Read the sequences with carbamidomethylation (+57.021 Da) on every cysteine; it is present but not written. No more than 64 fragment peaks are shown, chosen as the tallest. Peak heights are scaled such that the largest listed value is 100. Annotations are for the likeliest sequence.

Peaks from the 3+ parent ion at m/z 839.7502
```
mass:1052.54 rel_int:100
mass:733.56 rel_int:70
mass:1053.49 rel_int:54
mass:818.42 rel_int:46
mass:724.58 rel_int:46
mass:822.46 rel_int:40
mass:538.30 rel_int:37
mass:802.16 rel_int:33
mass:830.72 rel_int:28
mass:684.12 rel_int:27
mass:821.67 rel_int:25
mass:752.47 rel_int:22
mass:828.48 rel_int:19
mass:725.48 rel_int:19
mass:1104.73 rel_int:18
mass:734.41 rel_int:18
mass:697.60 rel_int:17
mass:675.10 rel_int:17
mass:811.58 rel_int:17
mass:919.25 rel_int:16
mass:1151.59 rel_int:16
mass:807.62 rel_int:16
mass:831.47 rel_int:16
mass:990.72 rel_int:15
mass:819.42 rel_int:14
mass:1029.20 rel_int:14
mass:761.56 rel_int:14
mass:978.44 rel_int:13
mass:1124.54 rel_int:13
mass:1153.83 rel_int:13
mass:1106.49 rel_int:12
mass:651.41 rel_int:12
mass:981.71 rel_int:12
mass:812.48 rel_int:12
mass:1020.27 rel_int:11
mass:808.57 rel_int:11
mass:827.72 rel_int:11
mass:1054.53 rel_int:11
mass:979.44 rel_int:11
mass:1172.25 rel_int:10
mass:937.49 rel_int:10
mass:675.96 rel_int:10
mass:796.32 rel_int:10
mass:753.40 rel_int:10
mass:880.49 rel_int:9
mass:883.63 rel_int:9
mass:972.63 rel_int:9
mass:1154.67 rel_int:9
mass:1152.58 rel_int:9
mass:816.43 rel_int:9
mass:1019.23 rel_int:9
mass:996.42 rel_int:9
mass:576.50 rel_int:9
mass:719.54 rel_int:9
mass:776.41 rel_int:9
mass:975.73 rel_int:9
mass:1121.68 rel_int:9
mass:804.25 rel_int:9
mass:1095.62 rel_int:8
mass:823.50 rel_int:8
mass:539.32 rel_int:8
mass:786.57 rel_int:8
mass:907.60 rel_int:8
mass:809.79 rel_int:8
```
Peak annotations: 538.30 is y4 | 539.32 is y4 isotope | 651.41 is y5 | 684.12 is b12 2+ | 697.60 is y12 2+ | 733.56 is b13 2+ | 752.47 is y6 | 753.40 is y6 isotope | 761.56 is y13 2+ | 818.42 is y14 2+ | 880.49 is y7 | 937.49 is y8 | 978.44 is b9-H2O | 979.44 is b9-H2O isotope | 990.72 is b18 2+ | 996.42 is b9 | 1029.20 is y18 2+ | 1052.54 is y9 | 1053.49 is y9 isotope | 1106.49 is b10-H2O | 1124.54 is b10 | 1151.59 is y10 | 1152.58 is y10 isotope | 1172.25 is b21 2+
Best hit: EM[Oxidation]AIGDHILQQNVN[Deamidated]GQTISLYR (prob. 0.99)
Intensity explained: 49% | Order taken from the database: E1-I4, G5-I8, Q11-N12, S19-Y21

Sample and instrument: Synthetic tryptic peptides representing human proteins were made in pools of about 1,000 peptides and measured by LC-MS/MS. Runs differ by peptide pool and by fragmentation method (HCD, CID, ETD, EThCD), to build a spectral library for deep-learning spectrum prediction. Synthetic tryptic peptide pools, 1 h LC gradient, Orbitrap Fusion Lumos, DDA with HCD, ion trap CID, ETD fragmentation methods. The fragmentation method was CID. Fragment m/z values are accurate only to about 0.5. The peptides are synthetic standards.